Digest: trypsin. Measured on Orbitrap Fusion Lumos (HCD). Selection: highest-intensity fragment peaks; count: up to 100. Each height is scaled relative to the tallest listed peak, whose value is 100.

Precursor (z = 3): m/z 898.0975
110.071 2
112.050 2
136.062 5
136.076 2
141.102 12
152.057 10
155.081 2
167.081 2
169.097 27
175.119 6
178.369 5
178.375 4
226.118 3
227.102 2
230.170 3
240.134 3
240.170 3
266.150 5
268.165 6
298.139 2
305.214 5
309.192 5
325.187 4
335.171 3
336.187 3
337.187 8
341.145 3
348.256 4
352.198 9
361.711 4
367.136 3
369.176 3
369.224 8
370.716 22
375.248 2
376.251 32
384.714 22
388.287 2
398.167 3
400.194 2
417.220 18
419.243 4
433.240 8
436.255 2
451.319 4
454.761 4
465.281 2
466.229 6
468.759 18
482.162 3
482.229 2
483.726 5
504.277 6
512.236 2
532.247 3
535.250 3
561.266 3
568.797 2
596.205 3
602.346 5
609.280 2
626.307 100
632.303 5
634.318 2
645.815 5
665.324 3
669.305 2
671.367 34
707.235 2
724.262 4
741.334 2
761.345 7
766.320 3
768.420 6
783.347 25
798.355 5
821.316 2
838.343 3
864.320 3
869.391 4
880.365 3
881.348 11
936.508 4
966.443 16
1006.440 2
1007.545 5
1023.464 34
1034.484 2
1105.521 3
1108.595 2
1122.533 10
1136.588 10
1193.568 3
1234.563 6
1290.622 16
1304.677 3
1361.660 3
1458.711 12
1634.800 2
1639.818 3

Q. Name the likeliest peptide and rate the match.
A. (+304.21)-APES(+79.97)PPAAEPAPAVGPAGDPC(+57.02)PPR
Certainty: very strong

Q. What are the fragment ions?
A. 141.102 = int(PA-CO) | 155.081 = int(GP) | 169.097 = int(PA) | 175.119 = y1+ | 226.118 = int(GPA) | 227.102 = int(PE) | 240.134 = int(PAA) | 266.150 = int(PPA) | 268.165 = int(PAV) | 298.139 = int(AEP) | 305.214 = cleaved tag | 325.187 = int(PAVG) | 337.187 = int(PPAA) | 341.145 = int(PAGD) | 348.256 = a1+ | 352.198 = y3-NH3+ | 369.176 = int(PAAE) | 369.224 = y3+ | 376.251 = b1+ | 436.255 = int(PAPAV) | 466.229 = int(PPAAE) | 483.726 = y9++ | 512.236 = y10++ | 602.346 = b3+ | 609.280 = y5-NH3+ | 626.307 = y5+ | 645.815 = y13++ | 671.367 = b4-H3PO4+ | 741.334 = y6+ | 768.420 = b5-H3PO4+ | 798.355 = y7+ | 869.391 = y8+ | 936.508 = b7-H3PO4+ | 966.443 = y9+ | 1006.440 = y10-NH3+ | 1007.545 = b8-H3PO4+ | 1023.464 = y10+ | 1034.484 = b7+ | 1105.521 = b8+ | 1122.533 = y11+ | 1136.588 = b9-H3PO4+ | 1193.568 = y12+ | 1234.563 = b9+ | 1290.622 = y13+ | 1304.677 = b11-H3PO4+ | 1361.660 = y14+ | 1458.711 = y15+